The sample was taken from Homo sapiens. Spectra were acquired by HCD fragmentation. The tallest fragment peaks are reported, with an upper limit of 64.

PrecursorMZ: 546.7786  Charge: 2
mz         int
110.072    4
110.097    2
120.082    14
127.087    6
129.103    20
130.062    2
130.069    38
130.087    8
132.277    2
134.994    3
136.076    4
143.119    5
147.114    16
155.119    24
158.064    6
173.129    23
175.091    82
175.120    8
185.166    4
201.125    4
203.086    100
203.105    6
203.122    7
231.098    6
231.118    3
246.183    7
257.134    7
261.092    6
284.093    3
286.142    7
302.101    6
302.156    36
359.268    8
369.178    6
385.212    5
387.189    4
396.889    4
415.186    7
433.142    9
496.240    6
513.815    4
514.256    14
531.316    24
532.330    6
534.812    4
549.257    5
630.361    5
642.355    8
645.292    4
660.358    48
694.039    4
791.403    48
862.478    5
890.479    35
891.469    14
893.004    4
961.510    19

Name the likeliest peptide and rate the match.
MAVMEGDLVK [99%]

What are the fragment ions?
129.103 -> y1-H2O | 130.087 -> y1-NH3 | 147.114 -> y1 | 175.091 -> a2 | 203.086 -> b2 | 203.122 -> int VM-CO | 231.118 -> int VM | 246.183 -> y2 | 261.092 -> int ME | 286.142 -> int GDL | 302.101 -> int EGD | 302.156 -> b3 | 359.268 -> y3 | 385.212 -> int GDLV | 415.186 -> b4-H2O | 433.142 -> int MEGD | 531.316 -> y5 | 642.355 -> y6-H2O | 660.358 -> y6 | 791.403 -> y7 | 890.479 -> y8 | 961.510 -> y9

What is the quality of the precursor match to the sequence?
The computed m/z is 546.7750; the error is therefore +6.5 ppm.

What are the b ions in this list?
b2 and b3.

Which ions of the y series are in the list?
y1, y2, y3, y5, y6, y7, y8 and y9.